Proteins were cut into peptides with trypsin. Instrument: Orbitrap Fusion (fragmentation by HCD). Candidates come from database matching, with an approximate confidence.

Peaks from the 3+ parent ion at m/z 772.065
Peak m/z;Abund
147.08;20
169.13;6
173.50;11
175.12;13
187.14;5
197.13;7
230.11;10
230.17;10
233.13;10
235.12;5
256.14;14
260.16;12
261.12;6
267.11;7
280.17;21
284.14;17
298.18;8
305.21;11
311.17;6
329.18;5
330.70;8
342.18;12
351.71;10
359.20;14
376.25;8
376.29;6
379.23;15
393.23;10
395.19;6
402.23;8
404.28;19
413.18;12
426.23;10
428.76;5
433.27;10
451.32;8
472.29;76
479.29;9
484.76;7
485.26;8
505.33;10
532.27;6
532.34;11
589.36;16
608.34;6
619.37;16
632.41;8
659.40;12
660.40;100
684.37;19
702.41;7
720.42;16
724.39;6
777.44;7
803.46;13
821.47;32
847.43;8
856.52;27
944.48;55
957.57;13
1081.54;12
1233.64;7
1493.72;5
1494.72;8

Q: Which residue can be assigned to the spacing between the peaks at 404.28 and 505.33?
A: Delta = 101.05; match: threonine (T) (residue mass 101.05).

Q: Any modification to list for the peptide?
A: Yes, namely a TMTpro tag on the N-terminus.

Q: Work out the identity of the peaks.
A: y1 +R = 175.12 | y3 +PS = 359.20 | y4 +L = 472.29 | y6 +PD = 684.37 | y7 +Y = 847.43 | y8 +P = 944.48 | y9 +H = 1081.54 | y12 +PWE = 1493.72 | b1 +(tmtpro)-V = 404.28 | b2 +T = 505.33 | b3 +N = 619.37 | b4 +T = 720.42 | b5 +T = 821.47 | b8 +PWE = 1233.64 | y3-NH3 = 342.18 | y9-H2O²⁺ = 532.27 | b4-H2O = 702.41 | b5-H2O = 803.46 | a1 = 376.29 | internal LPS-H2O = 280.17 | internal LPS = 298.18 | internal PWE = 413.18 | tag ion = 305.21 | y12 13C = 1494.72

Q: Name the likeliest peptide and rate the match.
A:
1. (tmtpro)-VTNTTPWEHPYPDLPSR - near certain